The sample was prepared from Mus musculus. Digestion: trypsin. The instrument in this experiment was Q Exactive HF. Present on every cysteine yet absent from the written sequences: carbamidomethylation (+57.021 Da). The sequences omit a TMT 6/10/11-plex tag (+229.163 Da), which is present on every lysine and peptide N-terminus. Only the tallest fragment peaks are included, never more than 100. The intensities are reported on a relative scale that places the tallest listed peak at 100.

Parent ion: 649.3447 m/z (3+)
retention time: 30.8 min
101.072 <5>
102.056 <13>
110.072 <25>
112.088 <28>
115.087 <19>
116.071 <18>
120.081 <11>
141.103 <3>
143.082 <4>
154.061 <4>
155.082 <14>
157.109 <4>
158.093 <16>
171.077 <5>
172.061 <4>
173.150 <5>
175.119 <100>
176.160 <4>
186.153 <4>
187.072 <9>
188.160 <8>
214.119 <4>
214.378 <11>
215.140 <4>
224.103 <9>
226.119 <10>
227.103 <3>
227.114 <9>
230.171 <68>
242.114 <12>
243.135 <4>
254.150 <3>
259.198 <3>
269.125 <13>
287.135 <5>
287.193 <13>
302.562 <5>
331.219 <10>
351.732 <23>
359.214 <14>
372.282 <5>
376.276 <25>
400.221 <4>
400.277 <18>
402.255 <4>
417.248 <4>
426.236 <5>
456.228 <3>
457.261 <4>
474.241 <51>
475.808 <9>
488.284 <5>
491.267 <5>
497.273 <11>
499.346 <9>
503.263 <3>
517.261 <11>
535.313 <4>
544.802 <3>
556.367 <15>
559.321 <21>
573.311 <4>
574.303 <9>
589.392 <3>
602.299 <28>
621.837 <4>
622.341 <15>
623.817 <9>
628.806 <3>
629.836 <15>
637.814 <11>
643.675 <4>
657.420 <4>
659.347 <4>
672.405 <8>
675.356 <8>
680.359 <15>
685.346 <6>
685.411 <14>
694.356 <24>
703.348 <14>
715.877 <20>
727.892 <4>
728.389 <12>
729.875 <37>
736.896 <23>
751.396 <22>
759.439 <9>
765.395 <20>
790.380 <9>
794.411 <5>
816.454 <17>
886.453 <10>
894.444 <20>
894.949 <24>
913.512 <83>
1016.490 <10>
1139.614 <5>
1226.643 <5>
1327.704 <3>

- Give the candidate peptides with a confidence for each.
  EDQTSSRPGSLAALER (almost certain)

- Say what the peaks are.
  175.119 [y1]; 417.248 [y3]; 488.284 [y4]; 559.321 [y5]; 672.405 [y6]; 759.439 [y7]; 816.454 [y8]; 913.512 [y9]; 457.261 [y9^2+]; 535.313 [y10^2+]; 622.341 [y12^2+]; 736.896 [y14^2+]; 794.411 [y15^2+]; 359.214 [b1]; 474.241 [b2]; 602.299 [b3]; 703.348 [b4]; 790.380 [b5]; 517.261 [b7^2+]; 637.814 [b10^2+]; 694.356 [b11^2+]; 729.875 [b12^2+]; 765.395 [b13^2+]; 886.453 [b15^2+]; 157.109 [y1-H2O]; 158.093 [y1-NH3]; 287.135 [y2-NH3]; 400.221 [y3-NH3]; 1139.614 [y11-NH3]; 1226.643 [y12-NH3]; 1327.704 [y13-NH3]; 727.892 [y14-H2O^2+]; 728.389 [y14-NH3^2+]; 456.228 [b2-H2O]; 1016.490 [b7-NH3]; 628.806 [b10-H2O^2+]; 331.219 [a1]; 574.303 [a3]; 675.356 [a4]; 643.675 [p-NH3^3+]; 115.087 [int(AA-CO)]; 143.082 [int(AA)]; 155.082 [int(PG)]; 215.140 [int(LE-CO)]; 224.103 [int(PGS-H2O)]; 242.114 [int(PGS)]; 243.135 [int(LE)]; 426.236 [int(PGSLA)]; 497.273 [int(PGSLAA)]; 101.072 [immonium Q]; 102.056 [immonium E]; 112.088 [immonium R-NH3]; 230.171 [cleaved tag]

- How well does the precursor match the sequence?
  The calculated m/z equals 649.3429; accordingly, the error equals +2.8 ppm.

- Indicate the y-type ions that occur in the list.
  y1, y3, y4, y5, y6, y7, y8, y9, y10, y12, y14 and y15.

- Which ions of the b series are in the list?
  b1, b2, b3, b4, b5, b7, b10, b11, b12, b13 and b15.

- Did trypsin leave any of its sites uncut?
  No missed cleavages.